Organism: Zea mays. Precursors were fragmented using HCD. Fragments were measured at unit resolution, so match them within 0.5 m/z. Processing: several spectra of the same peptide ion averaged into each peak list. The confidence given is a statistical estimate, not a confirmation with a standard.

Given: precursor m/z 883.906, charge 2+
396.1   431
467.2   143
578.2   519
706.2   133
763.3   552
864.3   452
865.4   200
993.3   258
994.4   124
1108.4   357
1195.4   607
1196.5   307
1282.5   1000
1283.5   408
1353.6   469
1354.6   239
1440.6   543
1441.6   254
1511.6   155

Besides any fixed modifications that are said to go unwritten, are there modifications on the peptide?
No, none.

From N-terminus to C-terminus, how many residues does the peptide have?
Residue count: 19.

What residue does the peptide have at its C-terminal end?
That is lysine (K).

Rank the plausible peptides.
- IAAASASSDETGQGDASTK (near certain)

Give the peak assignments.
396.1 is b5-H2O, 467.2 is b6-H2O, 578.2 is y6, 706.2 is y7, 763.3 is y8, 864.3 is y9, 865.4 is y9 isotope, 993.3 is y10, 994.4 is y10 isotope, 1108.4 is y11, 1195.4 is y12, 1196.5 is y12 isotope, 1282.5 is y13, 1283.5 is y13 isotope, 1353.6 is y14, 1354.6 is y14 isotope, 1440.6 is y15, 1441.6 is y15 isotope, 1511.6 is y16

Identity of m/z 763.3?
The peak at m/z 763.3 belongs to y8, i.e. the last 8 residues (GQGDASTK), charge 1+.

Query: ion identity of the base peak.
mz=1282.5; ion=y13; description=the last 13 residues (SSDETGQGDASTK), charge 1+

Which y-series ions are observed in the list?
y6, y7, y8, y9, y10, y11, y12, y13, y14, y15 and y16.